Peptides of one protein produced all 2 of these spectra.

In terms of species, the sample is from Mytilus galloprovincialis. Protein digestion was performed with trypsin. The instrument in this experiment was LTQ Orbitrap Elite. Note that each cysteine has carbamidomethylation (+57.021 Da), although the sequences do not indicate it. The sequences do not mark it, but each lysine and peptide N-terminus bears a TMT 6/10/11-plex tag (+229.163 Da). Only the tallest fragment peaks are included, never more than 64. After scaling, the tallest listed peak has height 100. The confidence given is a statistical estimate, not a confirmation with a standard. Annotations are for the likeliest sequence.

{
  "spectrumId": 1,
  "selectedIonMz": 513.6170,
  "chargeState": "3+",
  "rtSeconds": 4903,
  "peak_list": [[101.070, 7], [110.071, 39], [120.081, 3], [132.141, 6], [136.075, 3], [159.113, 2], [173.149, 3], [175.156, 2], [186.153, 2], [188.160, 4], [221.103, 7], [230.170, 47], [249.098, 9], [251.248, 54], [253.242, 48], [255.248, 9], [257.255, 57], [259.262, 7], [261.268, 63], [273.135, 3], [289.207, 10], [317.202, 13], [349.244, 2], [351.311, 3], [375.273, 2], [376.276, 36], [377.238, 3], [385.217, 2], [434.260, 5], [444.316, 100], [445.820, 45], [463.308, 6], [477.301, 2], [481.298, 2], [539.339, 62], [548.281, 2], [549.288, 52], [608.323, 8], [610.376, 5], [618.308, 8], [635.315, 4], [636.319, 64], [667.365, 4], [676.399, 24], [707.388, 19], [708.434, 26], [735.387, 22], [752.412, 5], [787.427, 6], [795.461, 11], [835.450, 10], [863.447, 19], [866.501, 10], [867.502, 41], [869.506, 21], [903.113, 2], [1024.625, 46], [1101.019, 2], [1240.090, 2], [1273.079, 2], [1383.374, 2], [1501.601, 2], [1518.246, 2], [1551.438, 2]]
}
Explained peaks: y1+ +K at 376.276 | y2+ +Y at 539.339 | y3+ +H at 676.399 | b1+ +F at 377.238 | b2+ +G at 434.260 | b3+ +D at 549.288 | b4+ +S at 636.319 | b5+ +V at 735.387 | b6+ +Q at 863.447 | y4-NH3+ at 787.427 | b4-H2O+ at 618.308 | a1+ at 349.244 | a4+ at 608.323 | a5+ at 707.388 | a6+ at 835.450 | immonium Q at 101.070 | immonium H at 110.071 | immonium F at 120.081 | immonium Y at 136.075 | tag ion at 230.170
Ranking:
1) FGDSVQHYK: very high

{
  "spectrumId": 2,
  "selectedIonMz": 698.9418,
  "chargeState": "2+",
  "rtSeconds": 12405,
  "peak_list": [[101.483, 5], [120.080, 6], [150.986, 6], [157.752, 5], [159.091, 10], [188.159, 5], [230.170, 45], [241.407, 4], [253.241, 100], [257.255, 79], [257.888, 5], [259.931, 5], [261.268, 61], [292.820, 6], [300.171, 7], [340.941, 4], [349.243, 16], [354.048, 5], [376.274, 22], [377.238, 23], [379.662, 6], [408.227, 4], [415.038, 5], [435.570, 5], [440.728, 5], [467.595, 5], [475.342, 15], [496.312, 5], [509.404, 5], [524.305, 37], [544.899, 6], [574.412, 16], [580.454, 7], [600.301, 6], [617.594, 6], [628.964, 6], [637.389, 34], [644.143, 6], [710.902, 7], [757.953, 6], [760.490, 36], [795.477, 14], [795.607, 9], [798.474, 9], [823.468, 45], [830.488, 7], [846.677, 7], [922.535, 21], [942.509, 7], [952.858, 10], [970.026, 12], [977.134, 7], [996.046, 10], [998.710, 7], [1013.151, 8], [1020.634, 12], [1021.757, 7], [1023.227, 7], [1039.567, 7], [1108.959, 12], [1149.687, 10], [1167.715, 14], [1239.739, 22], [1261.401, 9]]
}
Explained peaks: y1+ +K at 376.274 | y2+ +V at 475.342 | y3+ +V at 574.412 | y4+ +W at 760.490 | y6+ +FL at 1020.634 | b1+ +F at 377.238 | b2+ +F at 524.305 | b3+ +L at 637.389 | b4+ +W at 823.468 | b5+ +V at 922.535 | a1+ at 349.243 | a2+ at 496.312 | a4+ at 795.477 | immonium F at 120.080 | immonium W at 159.091 | tag ion at 230.170
Ranking:
1) FFLWVVK: very high

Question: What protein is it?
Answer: Growth factor receptor-binding protein 2 (MGAL_10B069296, A0A8B6FJI3).

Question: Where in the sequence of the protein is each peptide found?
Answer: FGDSVQHYK (107-115), FFLWVVK (124-130).

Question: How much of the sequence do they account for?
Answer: The protein has 218 residues and they cover 16 of them (7%).